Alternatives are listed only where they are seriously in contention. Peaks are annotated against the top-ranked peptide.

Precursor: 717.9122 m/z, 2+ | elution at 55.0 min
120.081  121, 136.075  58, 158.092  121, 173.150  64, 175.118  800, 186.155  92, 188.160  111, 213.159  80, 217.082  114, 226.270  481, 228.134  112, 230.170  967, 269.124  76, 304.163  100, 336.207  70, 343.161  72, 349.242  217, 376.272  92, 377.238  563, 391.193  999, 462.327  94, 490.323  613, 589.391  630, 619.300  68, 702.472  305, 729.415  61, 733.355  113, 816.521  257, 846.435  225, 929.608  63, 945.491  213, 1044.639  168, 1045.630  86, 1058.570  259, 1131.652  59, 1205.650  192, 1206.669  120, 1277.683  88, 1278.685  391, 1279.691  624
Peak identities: y1 at 175.12, y2 at 304.16, y3 at 391.19, y5 at 619.30, y7 at 733.36, b4 at 702.47, b6 at 816.52, b8 at 1044.64, b9 at 1131.65, y1-NH3 at 158.09, int. VGGE at 343.16, immonium F at 120.08, whole tag at 230.17
Peptide call: [+229.1629]-LLFVGGEVSER [moderate, 80%]; [+229.1629]-LFLVGGEVSER [very low, 15%]
Precursor neutral mass: 1433.810 Da

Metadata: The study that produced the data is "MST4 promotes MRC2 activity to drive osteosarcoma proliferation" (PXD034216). The sample under study is from Homo sapiens. Recorded for this sample: strain: SaOS-2; material: osteosarcoma cells; tmt mix: MST4 overexpression and empty vector control, three replicates each. Cleaved with trypsin. The instrument in this experiment was Orbitrap Fusion; ions were fragmented by HCD.